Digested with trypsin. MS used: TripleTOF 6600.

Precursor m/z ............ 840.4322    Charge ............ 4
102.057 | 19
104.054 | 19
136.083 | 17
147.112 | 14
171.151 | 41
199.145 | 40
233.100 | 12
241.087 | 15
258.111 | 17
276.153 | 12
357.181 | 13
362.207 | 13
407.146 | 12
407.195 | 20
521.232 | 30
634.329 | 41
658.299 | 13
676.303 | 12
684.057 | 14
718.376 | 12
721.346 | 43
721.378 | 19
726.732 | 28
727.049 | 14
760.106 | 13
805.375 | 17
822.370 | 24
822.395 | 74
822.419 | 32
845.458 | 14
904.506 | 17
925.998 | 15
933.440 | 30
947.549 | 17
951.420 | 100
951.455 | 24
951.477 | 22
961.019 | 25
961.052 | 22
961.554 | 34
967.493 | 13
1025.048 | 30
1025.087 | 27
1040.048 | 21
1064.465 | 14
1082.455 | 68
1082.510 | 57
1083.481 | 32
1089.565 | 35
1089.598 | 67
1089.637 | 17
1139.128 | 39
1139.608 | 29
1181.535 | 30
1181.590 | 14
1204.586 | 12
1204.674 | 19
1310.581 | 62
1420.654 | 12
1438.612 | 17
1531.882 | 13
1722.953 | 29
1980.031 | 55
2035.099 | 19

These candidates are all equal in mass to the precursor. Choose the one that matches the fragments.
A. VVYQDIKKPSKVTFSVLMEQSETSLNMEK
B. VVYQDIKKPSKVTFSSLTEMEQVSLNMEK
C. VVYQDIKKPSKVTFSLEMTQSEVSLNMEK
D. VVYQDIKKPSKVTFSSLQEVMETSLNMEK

It's D: VVYQDIKKPSKVTFSSLQEVMETSLNMEK. How many b and y ions match? 11 for A, 11 for B, 9 for C and 19 for D.

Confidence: 0.99
Ion assignments: 822.395 is y7, 1089.598 is b19(2+), 1310.581 is y11, 721.346 is y6, 634.329 is y5, 171.151 is a2, 199.145 is b2, 1139.128 is b20(2+), 961.554 is b17(2+) iso1, 521.232 is y4, 933.440 is y8-18, 1181.535 is y10, 726.732 is b19(3+), 1025.087 is b18(2+), 951.455 is y8, 961.052 is b17(2+), 407.195 is y3, 104.054 is immonium M, 805.375 is y7-17, 904.506 is b16(2+), 147.112 is y1, 1064.465 is y9-18, 362.207 is b3, 1420.654 is y12-18, 276.153 is y2, 718.376 is b6